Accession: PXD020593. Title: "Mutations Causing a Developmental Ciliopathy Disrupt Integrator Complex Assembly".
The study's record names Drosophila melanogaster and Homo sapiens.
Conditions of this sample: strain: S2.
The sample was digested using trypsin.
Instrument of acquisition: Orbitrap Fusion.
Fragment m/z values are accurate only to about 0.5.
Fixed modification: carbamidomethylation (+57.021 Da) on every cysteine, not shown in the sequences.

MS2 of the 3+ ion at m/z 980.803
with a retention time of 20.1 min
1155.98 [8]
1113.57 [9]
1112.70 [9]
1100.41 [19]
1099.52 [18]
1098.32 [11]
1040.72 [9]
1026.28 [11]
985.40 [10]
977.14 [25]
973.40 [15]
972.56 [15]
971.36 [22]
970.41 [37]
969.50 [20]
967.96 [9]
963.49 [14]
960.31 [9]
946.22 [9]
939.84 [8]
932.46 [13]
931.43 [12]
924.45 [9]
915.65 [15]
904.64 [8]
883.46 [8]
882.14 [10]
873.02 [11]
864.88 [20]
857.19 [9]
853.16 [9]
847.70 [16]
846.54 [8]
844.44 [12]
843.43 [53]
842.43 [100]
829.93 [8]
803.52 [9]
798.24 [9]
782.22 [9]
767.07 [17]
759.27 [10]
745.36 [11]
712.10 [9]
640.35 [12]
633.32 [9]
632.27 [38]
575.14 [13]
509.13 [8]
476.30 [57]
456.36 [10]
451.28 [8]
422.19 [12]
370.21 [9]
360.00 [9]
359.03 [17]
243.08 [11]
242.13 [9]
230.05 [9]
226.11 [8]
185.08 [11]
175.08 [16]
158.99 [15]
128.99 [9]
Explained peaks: 158.99 b(2); 175.08 y(1); 230.05 b(3); 476.30 y(4); 575.14 y(5); 632.27 y(6); 633.32 y(6) 13C; 745.36 y(7); 842.43 y(8); 864.88 b(19)^2; 969.50 b(11); 970.41 y(9); 971.36 y(9) 13C; 1098.32 b(23)^2; 1099.52 y(10)
Putative peptide: SAAGTSAAHQSGSAADNEDLEQPLGVSTIR
Confidence in the match: 99%
Lower-ranked matches: none
Modified residues: none | Formula: C119H194N38O49 | Theoretical neutral mass: 2939.3857 Da | Share of listed intensity explained: 41% | From protein: UV excision repair protein RAD23 (Rad23, Q9XZE0) | Protein positions: 338-367 | Protein's organism: Drosophila melanogaster | Neutral mass: 2939.387 Da